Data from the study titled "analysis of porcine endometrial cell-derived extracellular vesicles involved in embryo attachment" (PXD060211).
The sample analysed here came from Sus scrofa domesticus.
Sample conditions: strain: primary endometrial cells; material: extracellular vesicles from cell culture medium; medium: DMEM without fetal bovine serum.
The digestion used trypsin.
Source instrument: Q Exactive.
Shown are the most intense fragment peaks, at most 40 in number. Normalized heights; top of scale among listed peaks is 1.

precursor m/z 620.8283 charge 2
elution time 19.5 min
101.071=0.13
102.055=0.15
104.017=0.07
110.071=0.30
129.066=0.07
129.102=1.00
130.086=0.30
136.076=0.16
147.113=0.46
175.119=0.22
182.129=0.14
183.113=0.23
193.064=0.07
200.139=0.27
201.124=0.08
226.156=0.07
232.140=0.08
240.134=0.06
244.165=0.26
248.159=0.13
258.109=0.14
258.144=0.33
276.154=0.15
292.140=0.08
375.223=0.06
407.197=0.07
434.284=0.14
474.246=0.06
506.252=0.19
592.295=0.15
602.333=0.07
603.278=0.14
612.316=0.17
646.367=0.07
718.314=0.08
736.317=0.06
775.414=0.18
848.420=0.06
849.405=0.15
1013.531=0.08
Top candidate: QVTHEGTIVEK [99%]
Modifications: none; Formula: C53H89N15O19; Monoisotopic mass: 1239.6459 Da; Precursor mass error: -3.1 ppm; Specificity: one end was not made by the enzyme
What each peak is: y1-H2O 129.102; y1 147.113; y2-H2O 258.144; y1-NH3 130.086; immonium H 110.071; a2 200.139; VT-H2O internal 183.113; y7 775.414; parent-NH3²⁺ 612.316; immonium E 102.055; b8-NH3 849.405; y2 276.154; a1 101.071; y9 1013.531; VT internal 201.124; y6 646.367; y3 375.223; b9-H2O²⁺ 474.246; b7-NH3 736.317; b8-H2O 848.420